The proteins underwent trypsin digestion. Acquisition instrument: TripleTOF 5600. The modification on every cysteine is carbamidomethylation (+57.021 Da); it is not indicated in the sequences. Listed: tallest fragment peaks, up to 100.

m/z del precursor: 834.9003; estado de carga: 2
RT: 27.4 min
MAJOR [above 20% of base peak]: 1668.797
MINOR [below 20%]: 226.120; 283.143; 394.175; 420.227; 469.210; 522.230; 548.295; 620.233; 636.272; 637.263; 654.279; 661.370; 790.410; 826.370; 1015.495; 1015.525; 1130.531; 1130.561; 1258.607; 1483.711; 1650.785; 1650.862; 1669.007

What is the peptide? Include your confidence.
QGPQQDPQELQCIK
Reliability: near certain

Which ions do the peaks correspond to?
420.227 y3 | 548.295 y4 | 661.370 y5 | 790.410 y6 | 1015.525 y8 | 1130.561 y9 | 1258.607 y10 | 1483.711 y12 | 283.143 b3 | 654.279 b6 | 394.175 b4-NH3 | 522.230 b5-NH3 | 636.272 b6-H2O | 637.263 b6-NH3 | 1668.797 prec

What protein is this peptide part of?
Retinoic acid receptor responder protein 2 (Rarres2, A0A0N4SVV4), residues 124 to 137.

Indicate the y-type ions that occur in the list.
y3, y4, y5, y6, y8, y9, y10 and y12.

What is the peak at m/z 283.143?
m/z 283.143: b3, the first 3 residues (QGP), charge 1+.